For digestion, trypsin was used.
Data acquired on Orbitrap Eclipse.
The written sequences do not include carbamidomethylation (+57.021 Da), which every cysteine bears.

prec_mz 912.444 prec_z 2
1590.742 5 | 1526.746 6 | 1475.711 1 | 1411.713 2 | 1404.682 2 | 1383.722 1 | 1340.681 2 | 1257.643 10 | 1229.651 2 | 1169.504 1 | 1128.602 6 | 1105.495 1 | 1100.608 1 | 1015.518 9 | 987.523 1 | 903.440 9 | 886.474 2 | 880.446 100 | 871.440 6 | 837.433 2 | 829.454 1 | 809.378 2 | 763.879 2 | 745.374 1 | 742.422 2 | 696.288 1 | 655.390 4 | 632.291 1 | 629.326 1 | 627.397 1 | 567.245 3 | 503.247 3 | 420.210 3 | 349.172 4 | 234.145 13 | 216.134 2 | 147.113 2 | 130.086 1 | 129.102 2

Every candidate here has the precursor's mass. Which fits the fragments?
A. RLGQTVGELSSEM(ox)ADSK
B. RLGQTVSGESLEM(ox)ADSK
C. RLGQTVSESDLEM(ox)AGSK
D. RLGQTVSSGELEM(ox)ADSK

D fits best. b and y ions with a match: 14 for A, 17 for B, 6 for C and 19 for D.

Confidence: 0.99
Ion assignments:
129.102 y1-H2O
130.086 y1-NH3
147.113 y1
216.134 y2-H2O
234.145 y2
349.172 y3
420.210 y4
503.247 y5-CH4SO
567.245 y5
627.397 a6
629.326 b12++
632.291 y6-CH4SO
655.390 b6
696.288 y6
742.422 b7
745.374 y7-CH4SO
809.378 y7
829.454 b8
880.446 parent-CH4SO++
886.474 b9
903.440 parent-H2O++
987.523 a10
1015.518 b10
1100.608 a11
1105.495 y11-CH4SO
1128.602 b11
1169.504 y11
1229.651 a12
1257.643 b12
1340.681 b13-CH4SO
1404.682 b13
1411.713 b14-CH4SO
1475.711 b14
1526.746 b15-CH4SO
1590.742 b15